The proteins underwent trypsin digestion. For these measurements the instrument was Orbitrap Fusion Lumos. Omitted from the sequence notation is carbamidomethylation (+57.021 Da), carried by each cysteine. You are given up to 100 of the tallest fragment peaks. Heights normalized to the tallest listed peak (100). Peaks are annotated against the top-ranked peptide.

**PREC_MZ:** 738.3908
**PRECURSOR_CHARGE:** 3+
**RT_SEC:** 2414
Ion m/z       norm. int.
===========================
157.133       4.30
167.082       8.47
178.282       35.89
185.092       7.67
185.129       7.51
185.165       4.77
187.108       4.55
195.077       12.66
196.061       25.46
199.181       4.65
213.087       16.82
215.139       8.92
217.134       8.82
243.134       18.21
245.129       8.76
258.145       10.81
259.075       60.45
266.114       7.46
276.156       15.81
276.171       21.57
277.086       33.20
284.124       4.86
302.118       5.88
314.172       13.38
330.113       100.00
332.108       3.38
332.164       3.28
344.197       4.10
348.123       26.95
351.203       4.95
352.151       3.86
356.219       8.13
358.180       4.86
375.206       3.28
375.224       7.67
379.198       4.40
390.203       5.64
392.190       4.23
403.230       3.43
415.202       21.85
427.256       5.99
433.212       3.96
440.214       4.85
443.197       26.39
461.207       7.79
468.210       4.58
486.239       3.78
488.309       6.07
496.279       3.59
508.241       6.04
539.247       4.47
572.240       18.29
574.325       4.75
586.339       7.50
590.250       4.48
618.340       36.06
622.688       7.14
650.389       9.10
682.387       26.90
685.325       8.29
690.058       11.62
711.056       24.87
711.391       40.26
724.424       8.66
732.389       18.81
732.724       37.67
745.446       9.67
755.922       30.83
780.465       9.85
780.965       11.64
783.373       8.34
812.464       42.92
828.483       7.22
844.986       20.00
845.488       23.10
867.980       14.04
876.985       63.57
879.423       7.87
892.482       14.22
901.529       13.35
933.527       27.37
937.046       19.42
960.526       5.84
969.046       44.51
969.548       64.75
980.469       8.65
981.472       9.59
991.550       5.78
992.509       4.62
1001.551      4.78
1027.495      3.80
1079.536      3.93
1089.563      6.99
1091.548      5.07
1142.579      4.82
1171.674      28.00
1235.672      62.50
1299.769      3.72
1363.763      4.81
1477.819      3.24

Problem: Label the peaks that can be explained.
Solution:
276.156  y2
375.224  y3
488.309  y4
745.446  y6
892.482  y7
991.550  y8
496.279  y8 2+
1235.672  y10
618.340  y10 2+
1363.763  y11
682.387  y11 2+
755.922  y12 2+
812.464  y13 2+
876.985  y14 2+
933.527  y15 2+
622.688  y15 3+
969.046  y16 2+
277.086  b2
348.123  b3
461.207  b4
590.250  b5
258.145  y2-H2O
828.483  y7-CH4SO
1171.674  y10-CH4SO
586.339  y10-CH4SO 2+
1299.769  y11-CH4SO
650.389  y11-CH4SO 2+
780.465  y13-CH4SO 2+
844.986  y14-CH4SO 2+
867.980  y14-H2O 2+
901.529  y15-CH4SO 2+
937.046  y16-CH4SO 2+
960.526  y16-NH3 2+
213.087  b2-CH4SO
259.075  b2-H2O
284.124  b3-CH4SO
330.113  b3-H2O
443.197  b4-H2O
572.240  b5-H2O
685.325  b6-H2O
433.212  a4
732.389  prec-H2O 3+
732.724  prec-NH3 3+
157.133  internal AL-CO
185.129  internal AL
215.139  internal LE-CO
217.134  internal PF-CO
243.134  internal LE
245.129  internal PF
276.171  internal FK
314.172  internal ALE
332.164  internal M[+15.9949]AL
344.197  internal PFV
356.219  internal LEL
375.206  internal VM[+15.9949]K
390.203  internal ELF
427.256  internal ALEL
780.965  y13-CH4SO 2+ isotope
845.488  y14-CH4SO 2+ isotope
969.548  y16 2+ isotope

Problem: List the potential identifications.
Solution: EM[+15.9949]ALELFKPFVM[+15.9949]KELVEK
How sure: very high, 99%
Could also be: none in contention